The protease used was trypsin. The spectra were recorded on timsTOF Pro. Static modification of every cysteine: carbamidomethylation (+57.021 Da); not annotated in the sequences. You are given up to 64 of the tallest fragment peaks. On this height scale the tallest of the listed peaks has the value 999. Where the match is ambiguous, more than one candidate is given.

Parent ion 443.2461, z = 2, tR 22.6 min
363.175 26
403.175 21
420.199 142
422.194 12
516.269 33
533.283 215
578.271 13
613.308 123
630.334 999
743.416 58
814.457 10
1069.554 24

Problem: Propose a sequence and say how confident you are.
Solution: {"AALPLGGMR": "99%"}

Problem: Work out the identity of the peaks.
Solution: 363.175 = y3, 403.175 = y4-NH3, 420.199 = y4, 533.283 = y5, 613.308 = y6-NH3, 630.334 = y6, 743.416 = y7, 814.457 = y8

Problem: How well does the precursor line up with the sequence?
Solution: Expected m/z 443.2524; deviation -14.2 ppm.

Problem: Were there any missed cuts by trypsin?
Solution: There are none.

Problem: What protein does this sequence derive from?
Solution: DJ-1/PfpI domain-containing protein (PDIGIT_LOCUS9100, A0A9W4UJG5), residues 245 to 253.